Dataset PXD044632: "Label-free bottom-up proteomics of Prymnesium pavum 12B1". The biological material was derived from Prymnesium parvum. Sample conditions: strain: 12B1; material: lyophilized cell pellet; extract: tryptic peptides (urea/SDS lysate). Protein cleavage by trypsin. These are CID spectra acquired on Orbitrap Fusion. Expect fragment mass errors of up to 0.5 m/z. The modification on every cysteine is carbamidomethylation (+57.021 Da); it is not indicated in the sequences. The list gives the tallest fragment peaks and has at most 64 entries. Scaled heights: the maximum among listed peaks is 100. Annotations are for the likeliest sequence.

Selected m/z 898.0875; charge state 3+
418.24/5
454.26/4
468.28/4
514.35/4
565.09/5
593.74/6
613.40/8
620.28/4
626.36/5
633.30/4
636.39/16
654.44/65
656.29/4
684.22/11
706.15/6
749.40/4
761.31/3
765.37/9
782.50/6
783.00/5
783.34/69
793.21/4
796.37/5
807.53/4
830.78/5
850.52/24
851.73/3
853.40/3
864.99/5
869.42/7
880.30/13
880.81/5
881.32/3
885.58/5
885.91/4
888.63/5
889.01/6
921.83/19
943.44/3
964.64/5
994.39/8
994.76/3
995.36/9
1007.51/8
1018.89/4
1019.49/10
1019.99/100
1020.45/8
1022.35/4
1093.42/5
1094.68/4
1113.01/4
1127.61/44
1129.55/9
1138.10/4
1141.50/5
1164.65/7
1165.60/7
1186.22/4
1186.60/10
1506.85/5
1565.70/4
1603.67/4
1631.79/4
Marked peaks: 418.24 (y4), 468.28 (b5), 636.39 (b6-H2O), 654.44 (b6), 782.50 (b16²⁺), 783.34 (y15²⁺), 850.52 (b8), 864.99 (y16²⁺), 869.42 (y8), 921.83 (y18²⁺), 964.64 (b10), 994.39 (b19²⁺), 1019.99 (y20²⁺), 1113.01 (y21²⁺), 1127.61 (b11), 1129.55 (y10), 1138.10 (b22²⁺), 1141.50 (y22²⁺), 1186.60 (y11), 1506.85 (b15), 1565.70 (y15)
ID: VTPLGWPVGGYPGPQGPYYCGAGADR (prob. 90%)
Modified residues: only the fixed ones
Chemical formula: C123H174N32O35S
Theoretical neutral mass: 2691.2540 Da
Error: -4.9 ppm
Backbone bonds with an ion: 11 of 25
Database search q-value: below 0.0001
Protein: Glutamine synthetase (AB1Y20_018970, A0AB34JR10)
Position in protein: 169-194
Species: Prymnesium parvum
Order taken from the database: V1-L4, P7-V8, P12-Q15, P17-Y18, C20-A22, G23-R26